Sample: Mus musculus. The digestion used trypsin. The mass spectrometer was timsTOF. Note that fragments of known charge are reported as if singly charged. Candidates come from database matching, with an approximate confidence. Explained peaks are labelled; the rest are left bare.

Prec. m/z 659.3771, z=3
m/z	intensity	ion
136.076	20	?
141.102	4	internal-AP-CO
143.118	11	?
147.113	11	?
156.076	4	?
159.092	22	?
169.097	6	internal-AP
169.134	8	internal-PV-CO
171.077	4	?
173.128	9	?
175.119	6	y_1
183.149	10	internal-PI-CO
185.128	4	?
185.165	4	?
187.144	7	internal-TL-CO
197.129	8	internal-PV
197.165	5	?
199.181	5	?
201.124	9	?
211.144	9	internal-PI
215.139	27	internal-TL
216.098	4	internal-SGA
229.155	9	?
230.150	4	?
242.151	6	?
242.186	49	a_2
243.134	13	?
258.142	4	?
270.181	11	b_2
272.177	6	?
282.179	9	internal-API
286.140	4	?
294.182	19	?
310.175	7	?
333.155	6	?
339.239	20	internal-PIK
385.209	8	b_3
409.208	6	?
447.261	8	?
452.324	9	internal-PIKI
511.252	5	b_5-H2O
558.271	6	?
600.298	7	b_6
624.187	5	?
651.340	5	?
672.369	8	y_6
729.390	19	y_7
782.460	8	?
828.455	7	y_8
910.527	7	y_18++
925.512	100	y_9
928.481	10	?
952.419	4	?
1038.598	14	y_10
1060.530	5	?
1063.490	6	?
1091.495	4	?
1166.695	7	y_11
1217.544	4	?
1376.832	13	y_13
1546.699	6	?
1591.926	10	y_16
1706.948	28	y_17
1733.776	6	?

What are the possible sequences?
1) [Carbamidomethyl]-VLDSGAPIKIPVGPETLGR	0.85
2) something else	0.15